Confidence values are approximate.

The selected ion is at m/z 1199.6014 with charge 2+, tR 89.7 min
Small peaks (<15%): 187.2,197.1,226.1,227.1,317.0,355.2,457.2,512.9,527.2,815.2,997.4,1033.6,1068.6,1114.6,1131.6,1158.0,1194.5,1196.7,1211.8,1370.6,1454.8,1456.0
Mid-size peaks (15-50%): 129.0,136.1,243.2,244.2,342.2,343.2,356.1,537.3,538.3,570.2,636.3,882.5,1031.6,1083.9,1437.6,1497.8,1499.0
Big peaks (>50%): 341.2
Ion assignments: 244.2 -> y2+ +PK | 341.2 -> y3+ +P | 537.3 -> y5+ +PV | 636.3 -> y6+ +V | 1437.6 -> y13+ | 343.2 -> b3+ +TIQ | 457.2 -> b4+ +N | 570.2 -> b5+ +L | 129.0 -> y1-H2O+ | 226.1 -> y2-H2O+ | 227.1 -> y2-NH3+ | 197.1 -> b2-H2O+ | 187.2 -> a2+ | 136.1 -> imm Y | 538.3 -> y5+ isotope
Suggested sequence: TIQNLYDLDEDDDIVVPVPPK (confidence 90%)
Modifications: none; Theoretical neutral mass: 2397.1951 Da; Precursor error: -2.9 ppm; Share of listed intensity explained: 50%; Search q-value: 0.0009; Protein match: Polymerase delta-interacting protein 3 (Poldip3, Q3UDD3); Position in protein: 148-168; Protein's organism: Mus musculus; Neutral mass: 2397.188 Da; Order not shown by the fragments: T1-Q3, Y6-L8, D9-V15, P17-V18, P20-K21

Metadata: The proteins underwent trypsin digestion. Run on Orbitrap Fusion, fragmented with HCD. Fragments were measured at unit resolution, so match them within 0.5 m/z.